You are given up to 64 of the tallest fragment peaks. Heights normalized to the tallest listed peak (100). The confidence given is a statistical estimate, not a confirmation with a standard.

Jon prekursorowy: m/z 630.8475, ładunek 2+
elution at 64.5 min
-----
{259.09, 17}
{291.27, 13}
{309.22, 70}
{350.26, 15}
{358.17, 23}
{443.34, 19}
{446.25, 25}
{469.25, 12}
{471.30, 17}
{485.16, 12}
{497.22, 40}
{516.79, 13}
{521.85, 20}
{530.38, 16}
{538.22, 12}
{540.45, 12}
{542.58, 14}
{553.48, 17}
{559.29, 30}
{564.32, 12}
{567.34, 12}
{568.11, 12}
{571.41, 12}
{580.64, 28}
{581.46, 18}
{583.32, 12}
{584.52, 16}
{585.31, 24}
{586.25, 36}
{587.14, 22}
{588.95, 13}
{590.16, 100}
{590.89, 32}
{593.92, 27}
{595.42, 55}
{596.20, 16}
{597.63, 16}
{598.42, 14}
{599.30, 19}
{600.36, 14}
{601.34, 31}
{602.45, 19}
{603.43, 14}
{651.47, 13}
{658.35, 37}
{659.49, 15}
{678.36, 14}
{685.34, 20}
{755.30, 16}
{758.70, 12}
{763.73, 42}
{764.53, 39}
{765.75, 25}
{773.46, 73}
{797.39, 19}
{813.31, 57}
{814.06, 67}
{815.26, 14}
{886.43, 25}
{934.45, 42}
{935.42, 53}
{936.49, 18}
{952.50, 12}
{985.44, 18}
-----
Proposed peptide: QM(ox)VIDVLHPGK(+8)
Probability: 99%
Elemental formula: C49[13C]6H93N13[15N]2O16S; Calculated monoisotopic mass: 1259.6787 Da; Precursor error: +1.4 ppm; Explained intensity: 35%; Bonds covered: 7 of 10; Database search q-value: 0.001; Protein: Small ribosomal subunit protein eS24 (RPS24, P62847); Residues: 22-32; Organism: Homo sapiens; Residues whose order the peaks leave open: Q1-M2, P9-K11
Interpreted peaks: 773.46 y7, 309.22 y3, 935.42 b8-NH3, 934.45 b8-H2O, 658.35 y6, 586.25 b5-NH3, 559.29 y5, 886.43 y8, 446.25 y4, 585.31 b5-H2O, 358.17 b3-NH3, 685.34 b6-NH3, 797.39 b7-H2O, 936.49 b8-NH3 13C, 985.44 y9, 259.09 b2-NH3, 659.49 y6 13C, 952.50 b8

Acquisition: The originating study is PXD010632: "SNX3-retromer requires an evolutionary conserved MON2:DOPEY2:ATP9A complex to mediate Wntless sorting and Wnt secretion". The material is from Homo sapiens. The study identifies interaction partners of the retromer-associated sorting nexin SNX3 in human cells to understand how SNX3-retromer sorts the Wnt chaperone Wntless. GFP, GFP-SNX3 and GFP-SNX12 expressing RPE-1 cells were SILAC-labelled, immunoisolated with GFP traps, pooled and analysed together in one multiplexed LC-MS/MS dataset. Sample conditions: strain: RPE-1; material: cell lysate; extract: GFP nanotrap immunoprecipitation; silac channels: GFP (light), GFP-SNX3 (medium), GFP-SNX12 (heavy). Digest: trypsin. Spectra from LTQ Orbitrap Velos, fragmentation method CID. Fragment tolerance: 0.5 m/z.